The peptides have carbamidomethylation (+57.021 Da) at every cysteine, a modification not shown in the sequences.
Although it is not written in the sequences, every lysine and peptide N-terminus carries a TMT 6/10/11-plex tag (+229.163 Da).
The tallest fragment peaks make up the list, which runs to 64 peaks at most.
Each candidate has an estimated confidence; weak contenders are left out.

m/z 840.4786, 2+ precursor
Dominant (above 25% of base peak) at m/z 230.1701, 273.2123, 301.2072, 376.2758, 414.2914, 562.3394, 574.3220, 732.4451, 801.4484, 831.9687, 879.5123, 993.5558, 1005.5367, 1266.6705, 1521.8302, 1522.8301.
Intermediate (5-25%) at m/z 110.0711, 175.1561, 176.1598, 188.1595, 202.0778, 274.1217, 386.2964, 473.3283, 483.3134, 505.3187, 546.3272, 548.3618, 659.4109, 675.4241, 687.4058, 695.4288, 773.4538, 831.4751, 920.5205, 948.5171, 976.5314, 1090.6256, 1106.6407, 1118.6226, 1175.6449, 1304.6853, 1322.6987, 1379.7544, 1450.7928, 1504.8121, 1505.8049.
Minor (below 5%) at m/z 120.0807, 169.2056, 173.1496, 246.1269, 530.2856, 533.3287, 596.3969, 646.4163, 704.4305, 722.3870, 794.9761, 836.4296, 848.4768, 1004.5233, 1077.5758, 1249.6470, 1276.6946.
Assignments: 376.2758 -> y1 +K | 505.3187 -> y2 +E | 562.3394 -> y3 +G | 675.4241 -> y4 +L | 732.4451 -> y5 +G | 879.5123 -> y6 +F | 993.5558 -> y7 +N | 1106.6407 -> y8 +I | 1266.6705 -> y9 +C | 1379.7544 -> y10 +I | 301.2072 -> b1 +A | 414.2914 -> b2 +I | 574.3220 -> b3 +C | 687.4058 -> b4 +I | 801.4484 -> b5 +N | 948.5171 -> b6 +F | 1005.5367 -> b7 +G | 1118.6226 -> b8 +L | 1175.6449 -> b9 +G | 1304.6853 -> b10 +E | 976.5314 -> y7-NH3 | 1249.6470 -> y9-NH3 | 273.2123 -> a1 | 386.2964 -> a2 | 546.3272 -> a3 | 659.4109 -> a4 | 773.4538 -> a5 | 920.5205 -> a6 | 1090.6256 -> a8 | 1276.6946 -> a10 | 831.4751 -> prec-H2O++ | 831.9687 -> prec-NH3++ | 246.1269 -> internal IC-CO | 274.1217 -> internal IC | 120.0807 -> immonium F | 230.1701 -> cleaved tag
Candidate peptides:
* AICINFGLGEK	0.99
Intensity explained: 78%
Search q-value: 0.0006
Residues the ladder does not order: none

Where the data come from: The sample analysed here came from Chryseobacterium sp. P567. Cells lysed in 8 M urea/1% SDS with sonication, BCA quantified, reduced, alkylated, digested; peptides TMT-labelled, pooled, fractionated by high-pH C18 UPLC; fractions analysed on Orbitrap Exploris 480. Sample details: strain: WX1; material: cells; time: 24 h; medium: doxycycline degradation medium. The digest was prepared with trypsin. The instrument in this experiment was Orbitrap Exploris 480; ions were fragmented by HCD.